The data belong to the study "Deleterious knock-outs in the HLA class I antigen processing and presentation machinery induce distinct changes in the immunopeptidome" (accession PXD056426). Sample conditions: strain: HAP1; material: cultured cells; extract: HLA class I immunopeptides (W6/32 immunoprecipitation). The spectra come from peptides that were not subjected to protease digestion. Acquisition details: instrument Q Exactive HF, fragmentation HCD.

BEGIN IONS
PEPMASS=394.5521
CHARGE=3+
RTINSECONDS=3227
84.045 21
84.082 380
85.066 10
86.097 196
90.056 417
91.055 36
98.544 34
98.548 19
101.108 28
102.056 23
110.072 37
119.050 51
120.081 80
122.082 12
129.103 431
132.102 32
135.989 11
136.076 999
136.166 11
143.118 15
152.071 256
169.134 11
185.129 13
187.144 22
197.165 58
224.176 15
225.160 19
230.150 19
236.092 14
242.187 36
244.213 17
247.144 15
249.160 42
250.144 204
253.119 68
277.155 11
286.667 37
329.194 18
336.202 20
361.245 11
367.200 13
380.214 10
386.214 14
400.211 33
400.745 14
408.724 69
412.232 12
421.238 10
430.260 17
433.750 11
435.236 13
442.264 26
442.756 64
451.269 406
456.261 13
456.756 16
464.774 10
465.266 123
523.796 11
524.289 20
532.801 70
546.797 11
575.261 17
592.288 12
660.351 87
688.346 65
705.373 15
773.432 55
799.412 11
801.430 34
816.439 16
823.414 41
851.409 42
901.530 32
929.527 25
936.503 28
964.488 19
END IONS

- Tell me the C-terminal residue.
  A (alanine).

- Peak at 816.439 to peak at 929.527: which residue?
  Observed difference: 113.088. Matching residue: leucine or isoleucine (L/I). Residue mass: 113.084.

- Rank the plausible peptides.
  KLTEMRGIYA [very high, 99%]

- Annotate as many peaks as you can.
  y1	90.056
y2	253.119
b2	242.187
b6²⁺	380.214
b7	816.439
b7²⁺	408.724
b8	929.527
b8²⁺	465.266
b9²⁺	546.797
b2-H2O	224.176
b2-NH3	225.160
b7-NH3	799.412
b7-NH3²⁺	400.211
b8-H2O²⁺	456.261
b8-NH3²⁺	456.756
a1	101.108
a8	901.530
int(IY-CO)	249.160
int(IY)	277.155
immonium E-H2O	84.045
immonium K-NH3	84.082
immonium L/I	86.097
immonium E	102.056
immonium Y	136.076

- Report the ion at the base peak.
  What appears at m/z 136.076 is immonium Y, namely the immonium ion of tyrosine.

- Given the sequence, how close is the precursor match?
  The theoretical value, m/z 394.5498, yields a relative error of +5.9 ppm.